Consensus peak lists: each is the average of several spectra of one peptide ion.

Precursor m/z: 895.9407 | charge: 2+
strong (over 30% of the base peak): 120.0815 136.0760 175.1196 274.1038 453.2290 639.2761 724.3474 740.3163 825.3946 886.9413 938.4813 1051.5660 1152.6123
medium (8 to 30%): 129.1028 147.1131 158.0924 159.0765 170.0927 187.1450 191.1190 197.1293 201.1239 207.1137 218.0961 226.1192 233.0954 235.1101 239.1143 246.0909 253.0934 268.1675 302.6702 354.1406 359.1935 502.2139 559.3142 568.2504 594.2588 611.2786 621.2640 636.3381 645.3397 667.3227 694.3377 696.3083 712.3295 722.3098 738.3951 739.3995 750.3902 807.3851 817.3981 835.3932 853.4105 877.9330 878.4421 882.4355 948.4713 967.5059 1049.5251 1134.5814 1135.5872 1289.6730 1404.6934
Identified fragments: y1 +R (175.1196), y3 +FM (453.2290), y4 +D (568.2504), y5 +V (667.3227), y6 +G (724.3474), y7 +T (825.3946), y8 +L (938.4813), y9 +L (1051.5660), y10 +T (1152.6123), y11 +H (1289.6730), y11²⁺ (645.3397), y12 +D (1404.6934), b2 +TG (159.0765), b3 +D (274.1038), b5 +ID (502.2139), b6 +H (639.2761), b7 +T (740.3163), b8 +L (853.4105), y1-NH3 (158.0924), y7-H2O (807.3851), y10-NH3 (1135.5872), y11-H2O²⁺ (636.3381), y12-NH3²⁺ (694.3377), y13-H2O²⁺ (750.3902), b6-H2O (621.2640), b7-H2O (722.3098), b8-H2O (835.3932), b9-H2O (948.4713), b10-H2O (1049.5251), a6 (611.2786), a7 (712.3295), parent-H2O²⁺ (886.9413), HT internal (239.1143), DH internal (253.0934), DHT internal (354.1406), F immonium (120.0815)
Peptide call: TGDIDHTLLTGVDFMR (99%)
Mods: none | Formula: C77H123N21O26S | Matched intensity: 76% | Bond coverage: 13 of 15 | Taxon: Escherichia coli

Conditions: This one is from Escherichia coli. The fragments were produced by HCD.